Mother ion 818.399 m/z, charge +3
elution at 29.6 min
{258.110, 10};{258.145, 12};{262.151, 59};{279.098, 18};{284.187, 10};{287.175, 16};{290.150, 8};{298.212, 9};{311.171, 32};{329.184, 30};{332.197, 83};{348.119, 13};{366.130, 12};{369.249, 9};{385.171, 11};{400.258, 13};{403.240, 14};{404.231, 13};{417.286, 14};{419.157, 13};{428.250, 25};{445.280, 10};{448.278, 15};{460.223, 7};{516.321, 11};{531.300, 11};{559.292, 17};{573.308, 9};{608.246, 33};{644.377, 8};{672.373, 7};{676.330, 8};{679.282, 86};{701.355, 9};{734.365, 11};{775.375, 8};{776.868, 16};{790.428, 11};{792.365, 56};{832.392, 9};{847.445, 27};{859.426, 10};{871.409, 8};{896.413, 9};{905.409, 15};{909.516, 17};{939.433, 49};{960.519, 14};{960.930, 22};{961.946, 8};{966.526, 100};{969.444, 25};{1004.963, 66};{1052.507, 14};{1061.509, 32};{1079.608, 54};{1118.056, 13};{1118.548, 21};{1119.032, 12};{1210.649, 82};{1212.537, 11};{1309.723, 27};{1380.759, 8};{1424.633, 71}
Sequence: FALLAQEQKPDC[Carbamidomethyl]LFIAC[Carbamidomethyl]ADSR
Confidence: strong
Other candidates: nothing close
Mods: carbamidomethylation on C12 and carbamidomethylation on C17 | Molecular formula: C107H169N29O33S2 | Theoretical neutral mass: 2452.1879 Da | Source protein: carbonic anhydrase (HNV28_09095, A0A7Y4IFU9)
Labelled peaks: 258.110 (internal QE) | 262.151 (y2) | 298.212 (internal ALL) | 332.197 (b3) | 369.249 (internal ALLA) | 417.286 (a4) | 445.280 (b4) | 516.321 (b5) | 608.246 (y5) | 644.377 (b6) | 679.282 (y6) | 776.868 (y13²⁺) | 792.365 (y7) | 896.413 (y15-H2O²⁺) | 905.409 (y15²⁺) | 939.433 (y8) | 960.930 (y16-NH3²⁺) | 969.444 (y16²⁺) | 1004.963 (y17²⁺) | 1052.507 (y9) | 1061.509 (y18²⁺) | 1118.056 (y19²⁺) | 1212.537 (y10) | 1424.633 (y12)

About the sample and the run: Species sampled: Myxococcus xanthus. Sample conditions: material: cells; treatment: biotin 100 µM and cephalexin 35 µg/ml; time: 4 h; medium: 1% CTT liquid medium; extract: streptavidin enrichment of biotinylated proteins, on-bead tryptic digest. The protease used was trypsin. Spectra were recorded on Orbitrap Exploris 480 using HCD fragmentation.